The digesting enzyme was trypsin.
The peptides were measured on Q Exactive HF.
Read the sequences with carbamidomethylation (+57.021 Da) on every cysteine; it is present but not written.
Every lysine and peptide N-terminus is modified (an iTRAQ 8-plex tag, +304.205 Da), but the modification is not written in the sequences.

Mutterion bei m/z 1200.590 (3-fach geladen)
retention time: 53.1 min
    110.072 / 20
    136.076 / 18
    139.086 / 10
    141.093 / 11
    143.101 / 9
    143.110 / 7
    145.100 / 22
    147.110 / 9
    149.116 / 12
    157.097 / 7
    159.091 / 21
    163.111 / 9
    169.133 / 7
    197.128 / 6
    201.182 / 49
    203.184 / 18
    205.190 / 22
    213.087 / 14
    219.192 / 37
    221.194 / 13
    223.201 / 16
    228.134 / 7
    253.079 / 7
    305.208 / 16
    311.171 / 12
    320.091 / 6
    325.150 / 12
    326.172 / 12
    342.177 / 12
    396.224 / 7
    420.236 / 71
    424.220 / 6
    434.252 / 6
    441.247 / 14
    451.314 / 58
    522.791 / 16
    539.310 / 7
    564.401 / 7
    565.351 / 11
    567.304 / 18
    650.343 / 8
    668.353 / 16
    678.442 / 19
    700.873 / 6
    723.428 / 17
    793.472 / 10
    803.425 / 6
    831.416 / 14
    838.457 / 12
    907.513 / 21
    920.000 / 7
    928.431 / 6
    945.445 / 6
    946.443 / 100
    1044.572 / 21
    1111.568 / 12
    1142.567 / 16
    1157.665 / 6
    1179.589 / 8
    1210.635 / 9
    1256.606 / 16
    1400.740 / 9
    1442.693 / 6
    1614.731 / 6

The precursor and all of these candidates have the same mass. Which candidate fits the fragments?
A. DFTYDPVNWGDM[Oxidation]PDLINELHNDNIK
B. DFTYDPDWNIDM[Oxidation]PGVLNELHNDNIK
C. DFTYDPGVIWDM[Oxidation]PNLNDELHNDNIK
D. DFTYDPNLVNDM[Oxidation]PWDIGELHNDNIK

A, which is DFTYDPVNWGDM[Oxidation]PDLINELHNDNIK. Matches (b and y ions) = 20 for A, 15 for B, 13 for C and 13 for D.

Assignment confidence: 99%
Explained peaks: y(1) = 451.314 | y(2) = 564.401 | y(3) = 678.442 | y(4) = 793.472 | y(5) = 907.513 | y(6) = 1044.572 | y(6) 2+ = 522.791 | y(7) = 1157.665 | y(9) = 1400.740 | y(9) 2+ = 700.873 | y(13) 2+ = 920.000 | b(1) = 420.236 | b(2) = 567.304 | b(3) = 668.353 | b(4) = 831.416 | b(5) = 946.443 | b(7) = 1142.567 | b(8) = 1256.606 | b(9) = 1442.693 | b(11) = 1614.731 | b(3)-H2O = 650.343 | b(5)-H2O = 928.431 | a(2) = 539.310 | a(4) = 803.425 | internal-PV-CO = 169.133 | internal-PV = 197.128 | internal-DP = 213.087 | internal-IN = 228.134 | internal-PVN = 311.171 | internal-GDM[Oxidation] = 320.091 | internal-PDL = 326.172 | imm H = 110.072 | imm Y = 136.076 | imm W = 159.091